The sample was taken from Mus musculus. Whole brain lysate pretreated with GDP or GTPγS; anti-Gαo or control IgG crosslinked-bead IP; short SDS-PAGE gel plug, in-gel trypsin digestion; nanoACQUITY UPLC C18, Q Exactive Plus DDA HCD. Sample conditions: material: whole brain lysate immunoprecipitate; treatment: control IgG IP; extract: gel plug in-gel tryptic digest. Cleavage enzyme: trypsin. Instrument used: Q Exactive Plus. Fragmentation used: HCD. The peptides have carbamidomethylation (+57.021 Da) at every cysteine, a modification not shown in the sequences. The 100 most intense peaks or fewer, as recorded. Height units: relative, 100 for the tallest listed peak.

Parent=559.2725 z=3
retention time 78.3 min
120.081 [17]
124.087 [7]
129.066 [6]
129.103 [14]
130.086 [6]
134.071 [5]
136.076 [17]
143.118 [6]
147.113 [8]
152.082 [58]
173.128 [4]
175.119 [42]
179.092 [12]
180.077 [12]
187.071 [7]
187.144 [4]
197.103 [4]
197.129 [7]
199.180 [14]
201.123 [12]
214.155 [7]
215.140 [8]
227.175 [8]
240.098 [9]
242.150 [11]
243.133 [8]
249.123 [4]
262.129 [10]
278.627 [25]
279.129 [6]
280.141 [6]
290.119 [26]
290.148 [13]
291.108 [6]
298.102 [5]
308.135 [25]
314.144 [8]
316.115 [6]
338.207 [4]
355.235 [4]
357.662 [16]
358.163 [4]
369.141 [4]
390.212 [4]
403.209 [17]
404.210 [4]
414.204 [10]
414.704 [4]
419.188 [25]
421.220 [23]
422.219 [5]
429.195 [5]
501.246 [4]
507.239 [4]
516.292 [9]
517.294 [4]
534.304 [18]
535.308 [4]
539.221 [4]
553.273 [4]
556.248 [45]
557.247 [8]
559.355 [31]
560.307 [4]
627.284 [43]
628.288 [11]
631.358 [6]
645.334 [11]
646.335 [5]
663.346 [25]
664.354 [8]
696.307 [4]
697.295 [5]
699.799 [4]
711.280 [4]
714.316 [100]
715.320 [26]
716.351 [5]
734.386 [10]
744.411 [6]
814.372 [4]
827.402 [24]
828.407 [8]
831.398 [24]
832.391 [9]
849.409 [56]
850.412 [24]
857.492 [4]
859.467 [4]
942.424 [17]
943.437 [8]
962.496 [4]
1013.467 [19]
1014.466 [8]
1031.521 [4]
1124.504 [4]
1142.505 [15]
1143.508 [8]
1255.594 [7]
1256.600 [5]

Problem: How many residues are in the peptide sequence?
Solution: It contains 14 residues.

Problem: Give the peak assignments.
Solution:
a1 152.082
internal IS-CO 173.128
y1 175.119
b1 180.077
internal AD 187.071
internal LL-CO 199.180
internal IS 201.123
internal QL-CO 214.155
internal LE-CO 215.140
internal LL 227.175
internal QL 242.150
internal LE 243.133
y4^2 278.627
y4^2 isotope 279.129
a2 280.141
y2 290.148
b2-NH3 291.108
internal EAD-H2O 298.102
b2 308.135
y5^2 314.144
internal EAD 316.115
internal QLL 355.235
y6^2 357.662
y6^2 isotope 358.163
b3-H2O 403.209
b3-H2O isotope 404.210
y7^2 414.204
y7^2 isotope 414.704
y3 419.188
b3 421.220
internal LEAD 429.195
y9^2 507.239
b4-H2O 516.292
b4-H2O isotope 517.294
b4 534.304
b4 isotope 535.308
y4-NH3 539.221
precursor-H2O^3 553.273
y4 556.248
y4 isotope 557.247
y5 627.284
y5 isotope 628.288
b5-H2O 645.334
b5-H2O isotope 646.335
b5 663.346
b5 isotope 664.354
y6-H2O 696.307
y6-NH3 697.295
y6 714.316
y6 isotope 715.320
b6 734.386
y7 827.402
y7 isotope 828.407
b7-H2O 831.398
b7-NH3 832.391
b7 849.409
b7 isotope 850.412
y8 942.424
b8 962.496
y9 1013.467
y9 isotope 1014.466
b9-H2O 1031.521
y10-H2O 1124.504
y10 1142.505
y10 isotope 1143.508
y11 1255.594
y11 isotope 1256.600

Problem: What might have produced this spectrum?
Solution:
#1 [Acetyl]-HQLLEADISAHEDR	fairly high, 90%

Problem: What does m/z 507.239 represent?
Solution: The identity of the m/z 507.239 peak is y9^2: the last 9 residues (ADISAHEDR), charge 2+.

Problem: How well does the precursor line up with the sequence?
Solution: Calculated m/z: 559.2727; error: -0.3 ppm.

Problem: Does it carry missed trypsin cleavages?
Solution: None present.